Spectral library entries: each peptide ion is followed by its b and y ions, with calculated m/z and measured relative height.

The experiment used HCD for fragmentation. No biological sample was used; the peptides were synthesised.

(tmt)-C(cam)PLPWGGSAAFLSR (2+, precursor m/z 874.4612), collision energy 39
175.12, 180 y1
262.15, 50 y2
375.24, 40 y3
390.20, 1000 b1
487.25, 190 b2
522.30, 40 y4
574.80, 60 y11²⁺
593.34, 40 y5
600.34, 440 b3
664.38, 40 y6
751.41, 20 y7
808.43, 50 y8
865.45, 170 y9
883.47, 30 b5
940.49, 20 b6
997.51, 10 b7
1051.53, 70 y10
1084.54, 10 b8
1148.58, 340 y11
1155.58, 20 b9
1226.62, 20 b10
1261.67, 20 y12
1358.72, 250 y13

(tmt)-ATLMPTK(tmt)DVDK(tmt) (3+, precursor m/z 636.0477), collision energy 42
301.21, 410 b1
376.28, 1000 y1
402.26, 550 b2
491.30, 170 y2
515.34, 690 b3
531.83, 50 y5²⁺
590.37, 300 y3
601.37, 40 b7²⁺
630.88, 310 y7²⁺
646.38, 470 b4
658.89, 210 b8²⁺
696.40, 100 y8²⁺
705.40, 140 y4
708.42, 20 b9²⁺
765.93, 110 b10²⁺
803.47, 30 y10²⁺
844.48, 30 b6
1062.66, 20 y5
1260.76, 80 y7

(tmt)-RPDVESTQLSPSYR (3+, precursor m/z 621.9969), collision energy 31
175.12, 180 y1
193.64, 40 b1²⁺
261.64, 80 y4²⁺
299.68, 1000 b3²⁺
305.15, 40 y5²⁺
338.18, 20 y2
349.21, 70 b4²⁺
386.27, 30 b1
413.73, 300 b5²⁺
425.21, 20 y3
425.72, 10 y7²⁺
457.25, 110 b6²⁺
476.25, 20 y8²⁺
507.77, 130 b7²⁺
522.27, 330 y4
571.80, 580 b8²⁺
598.35, 40 b3
609.30, 490 y5
628.35, 320 b9²⁺
671.86, 320 b10²⁺
720.39, 10 b11²⁺
722.38, 360 y6
763.90, 90 b12²⁺
826.46, 40 b5
845.44, 50 b13²⁺
850.44, 150 y7
913.49, 30 b6
951.49, 80 y8
1014.54, 40 b7
1038.52, 140 y9
1142.60, 60 b8
1167.56, 50 y10
1255.68, 20 b9
1266.63, 210 y11
1478.71, 10 y13

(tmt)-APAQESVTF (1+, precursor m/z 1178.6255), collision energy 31
267.13, 50 y2
301.21, 850 b1
398.26, 70 b2
469.30, 290 b3
597.36, 440 b4
726.40, 830 b5
813.43, 1000 b6
878.43, 330 y8
912.50, 700 b7
1013.55, 390 b8

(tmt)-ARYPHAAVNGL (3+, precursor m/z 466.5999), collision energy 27
132.10, 190 y1
189.12, 230 y2
303.17, 40 y3
427.75, 150 b5²⁺
463.26, 280 b6²⁺
498.78, 1000 b7²⁺
548.32, 650 b8²⁺
605.34, 730 b9²⁺
633.85, 730 b10²⁺

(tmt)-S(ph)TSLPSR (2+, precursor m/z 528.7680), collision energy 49
175.12, 1000 y1
262.15, 70 y2
359.20, 500 y3
397.17, 70 b1
472.29, 130 y4
559.32, 130 y5
585.25, 20 b3
660.37, 110 y6
698.33, 10 b4

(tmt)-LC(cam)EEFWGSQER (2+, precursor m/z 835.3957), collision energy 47
175.12, 1000 y1
304.16, 120 y2
343.25, 660 b1
432.22, 80 y3
503.28, 400 b2
519.25, 60 y4
576.27, 130 y5
632.33, 450 b3
761.37, 550 b4
762.35, 140 y6
908.44, 120 b5
909.42, 100 y7
1038.46, 20 y8
1151.54, 10 b7
1327.54, 20 y10

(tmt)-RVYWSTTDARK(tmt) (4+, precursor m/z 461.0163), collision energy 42
193.64, 90 b1²⁺
266.69, 30 y2²⁺
302.21, 1000 y3²⁺
324.71, 40 b3²⁺
359.72, 30 y4²⁺
376.28, 380 y1
386.27, 60 b1
417.74, 40 b4²⁺
460.77, 50 y6²⁺
461.26, 100 b5²⁺
504.29, 130 y7²⁺
511.78, 30 b6²⁺
562.31, 40 b7²⁺
597.33, 50 y8²⁺
619.82, 290 b8²⁺
648.40, 30 b3
834.48, 30 b4
921.51, 30 b5
1007.57, 20 y7

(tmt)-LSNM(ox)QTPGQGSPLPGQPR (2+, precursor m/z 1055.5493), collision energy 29
175.12, 70 y1
272.17, 160 y2
343.25, 270 b1
430.29, 110 b2
457.25, 40 y4
544.33, 90 b3
554.30, 410 y5
691.36, 40 b4
764.44, 240 y7
819.42, 150 b5
851.47, 60 y8
908.49, 190 y9
920.47, 310 b6
1036.55, 50 y10
1190.63, 1000 y12
1202.60, 60 b9
1291.68, 230 y13
1346.66, 60 b11
1419.73, 130 y14
1556.79, 180 b13
1767.84, 80 y17
1838.93, 40 b16

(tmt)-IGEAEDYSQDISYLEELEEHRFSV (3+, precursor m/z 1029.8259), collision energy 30
343.25, 220 b1
400.28, 90 b2
508.29, 190 y4
529.32, 180 b3
600.36, 140 b4
645.35, 340 y5
694.35, 110 y11²⁺
729.40, 290 b5
774.39, 340 y6
775.88, 100 y12²⁺
819.39, 270 y13²⁺
844.42, 810 b6
875.94, 140 y14²⁺
903.43, 430 y7
1007.49, 1000 b7
1016.52, 340 y8
1094.52, 460 b8
1145.56, 490 y9
1222.58, 180 b9
1274.60, 670 y10
1337.61, 620 b10
1387.69, 490 y11
1450.69, 220 b11
1537.72, 220 b12
1550.75, 200 y12
1637.78, 300 y13

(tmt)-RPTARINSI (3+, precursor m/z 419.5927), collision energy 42
132.10, 1000 y1
193.64, 952 b1²⁺
219.13, 524 y2
292.69, 190 b3²⁺
328.21, 381 b4²⁺
386.27, 333 b1
406.26, 381 b5²⁺
462.80, 524 b6²⁺
519.82, 95 b7²⁺
602.36, 95 y5
655.41, 333 b4
673.40, 238 y6
774.45, 190 y7
871.50, 571 y8

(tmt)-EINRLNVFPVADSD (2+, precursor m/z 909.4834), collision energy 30
221.08, 60 y2
336.10, 20 y3
359.21, 70 b1
407.14, 40 y4
472.30, 30 b2
534.82, 80 b7²⁺
603.26, 400 y6
608.36, 430 b8²⁺
656.88, 230 b9²⁺
706.42, 370 b10²⁺
741.94, 320 b11²⁺
742.44, 190 b4
750.33, 110 y7
799.45, 1000 b12²⁺
842.96, 380 b13²⁺
1068.64, 120 b7
1215.70, 270 b8
1411.83, 40 b10
1459.75, 40 y13